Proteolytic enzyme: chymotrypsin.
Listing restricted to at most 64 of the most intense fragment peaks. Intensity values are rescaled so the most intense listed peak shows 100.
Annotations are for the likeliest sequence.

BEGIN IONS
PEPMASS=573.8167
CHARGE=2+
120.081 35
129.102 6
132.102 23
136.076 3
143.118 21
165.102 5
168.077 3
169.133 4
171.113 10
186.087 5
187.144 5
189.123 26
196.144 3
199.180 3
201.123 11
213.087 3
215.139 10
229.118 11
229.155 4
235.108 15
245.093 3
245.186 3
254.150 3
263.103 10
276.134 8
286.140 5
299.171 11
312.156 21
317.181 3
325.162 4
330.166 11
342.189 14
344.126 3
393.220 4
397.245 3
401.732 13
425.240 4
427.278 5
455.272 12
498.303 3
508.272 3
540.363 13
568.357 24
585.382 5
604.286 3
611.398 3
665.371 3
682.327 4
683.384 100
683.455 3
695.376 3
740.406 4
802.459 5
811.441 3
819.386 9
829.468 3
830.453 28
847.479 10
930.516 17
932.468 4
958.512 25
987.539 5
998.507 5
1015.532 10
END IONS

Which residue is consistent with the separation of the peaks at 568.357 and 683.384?
Gap of 115.027 observed, consistent with residue mass 115.027 for aspartate (D).

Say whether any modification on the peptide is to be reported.
No reportable modification.

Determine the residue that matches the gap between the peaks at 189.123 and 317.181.
The step is 128.058; glutamine (Q) has residue mass 128.059 and matches it.

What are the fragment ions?
  132.102 y1
  189.123 y2
  317.181 y3
  186.087 b2
  342.189 b3
  455.272 b4
  568.357 b5
  683.384 b6
  830.453 b7
  958.512 b8
  1015.532 b9
  508.272 b9^2
  171.113 y2-H2O
  299.171 y3-H2O
  168.077 b2-H2O
  325.162 b3-NH3
  665.371 b6-H2O
  998.507 b9-NH3
  427.278 a4
  540.363 a5
  802.459 a7
  930.516 a8
  987.539 a9
  201.123 int. ID-CO
  229.118 int. ID
  235.108 int. DF-CO
  263.103 int. DF
  276.134 int. FQ
  498.303 int. RLID
  120.081 F immonium

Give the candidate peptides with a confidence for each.
GQRLIDFQGL
Match confidence: secure
Not ruled out: n/a

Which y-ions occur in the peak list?
y1, y2 and y3.

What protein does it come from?
Short/branched chain specific acyl-CoA dehydrogenase, mitochondrial (acdh-1, H2KZG6), residues 314 to 323.